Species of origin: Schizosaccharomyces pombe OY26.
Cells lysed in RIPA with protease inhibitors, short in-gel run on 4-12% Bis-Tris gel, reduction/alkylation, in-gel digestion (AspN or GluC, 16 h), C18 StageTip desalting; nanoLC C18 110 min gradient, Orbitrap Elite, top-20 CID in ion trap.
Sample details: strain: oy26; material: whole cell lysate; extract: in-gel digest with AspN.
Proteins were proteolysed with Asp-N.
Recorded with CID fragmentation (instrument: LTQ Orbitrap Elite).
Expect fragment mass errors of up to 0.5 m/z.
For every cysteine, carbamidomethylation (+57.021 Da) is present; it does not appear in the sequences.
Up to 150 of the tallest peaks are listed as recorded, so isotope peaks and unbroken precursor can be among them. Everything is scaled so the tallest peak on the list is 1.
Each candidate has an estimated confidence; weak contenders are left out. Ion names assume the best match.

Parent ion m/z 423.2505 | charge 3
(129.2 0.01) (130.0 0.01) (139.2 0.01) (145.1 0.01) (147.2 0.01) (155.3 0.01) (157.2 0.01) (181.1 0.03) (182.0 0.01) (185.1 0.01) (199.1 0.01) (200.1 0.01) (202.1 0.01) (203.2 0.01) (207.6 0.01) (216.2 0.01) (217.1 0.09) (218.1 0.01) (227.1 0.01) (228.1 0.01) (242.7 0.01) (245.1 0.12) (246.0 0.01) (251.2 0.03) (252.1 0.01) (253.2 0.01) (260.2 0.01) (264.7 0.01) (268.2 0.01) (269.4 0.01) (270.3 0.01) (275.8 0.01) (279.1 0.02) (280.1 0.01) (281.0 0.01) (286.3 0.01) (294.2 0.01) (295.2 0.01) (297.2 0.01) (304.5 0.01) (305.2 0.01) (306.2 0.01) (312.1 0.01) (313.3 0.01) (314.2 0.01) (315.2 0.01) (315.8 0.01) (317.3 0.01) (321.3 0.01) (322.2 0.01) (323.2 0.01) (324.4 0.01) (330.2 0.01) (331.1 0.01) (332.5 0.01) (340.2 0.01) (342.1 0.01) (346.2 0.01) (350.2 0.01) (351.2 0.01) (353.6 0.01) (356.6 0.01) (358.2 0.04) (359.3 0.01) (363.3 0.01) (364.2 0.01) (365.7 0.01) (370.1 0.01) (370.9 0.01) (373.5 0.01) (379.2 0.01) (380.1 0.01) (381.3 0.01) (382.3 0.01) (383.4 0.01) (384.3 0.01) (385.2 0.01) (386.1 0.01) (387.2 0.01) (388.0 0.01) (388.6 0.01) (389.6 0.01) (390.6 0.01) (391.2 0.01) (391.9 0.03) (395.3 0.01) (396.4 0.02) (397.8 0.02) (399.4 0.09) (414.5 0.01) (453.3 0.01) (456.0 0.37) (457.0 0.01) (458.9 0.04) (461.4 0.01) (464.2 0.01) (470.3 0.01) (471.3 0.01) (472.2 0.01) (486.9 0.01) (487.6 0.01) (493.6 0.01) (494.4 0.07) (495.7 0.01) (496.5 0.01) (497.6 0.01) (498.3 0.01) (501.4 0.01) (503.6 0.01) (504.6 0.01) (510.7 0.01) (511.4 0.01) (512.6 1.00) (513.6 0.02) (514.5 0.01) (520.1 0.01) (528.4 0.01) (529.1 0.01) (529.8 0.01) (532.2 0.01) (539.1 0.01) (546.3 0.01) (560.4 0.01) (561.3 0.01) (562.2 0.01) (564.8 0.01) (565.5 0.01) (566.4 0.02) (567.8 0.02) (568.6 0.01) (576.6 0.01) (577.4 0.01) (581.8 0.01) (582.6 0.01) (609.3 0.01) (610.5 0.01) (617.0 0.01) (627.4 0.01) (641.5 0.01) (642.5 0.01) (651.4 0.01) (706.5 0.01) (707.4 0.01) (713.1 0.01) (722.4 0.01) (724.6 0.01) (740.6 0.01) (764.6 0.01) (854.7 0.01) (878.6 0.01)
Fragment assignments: 399.4 = y7 2+, 456.0 = y8 2+, 512.6 = y9 2+, 245.1 = b2, 358.2 = b3, 217.1 = a2, 359.3 = b3 M+1
Interpretation: DELIRLNPGLK, confident, 99%
Modified residues: none
Theoretical neutral mass: 1266.7296 Da
Precursor mass error: +0.1 ppm
Intensity explained: 66%
Cleavages seen: 3 of 10
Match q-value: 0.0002
Protein: Putative uncharacterized oxidoreductase C513.07 (SPAC513.07, Q9UT59)
Organism: Schizosaccharomyces pombe
Precursor neutral mass: 1266.730 Da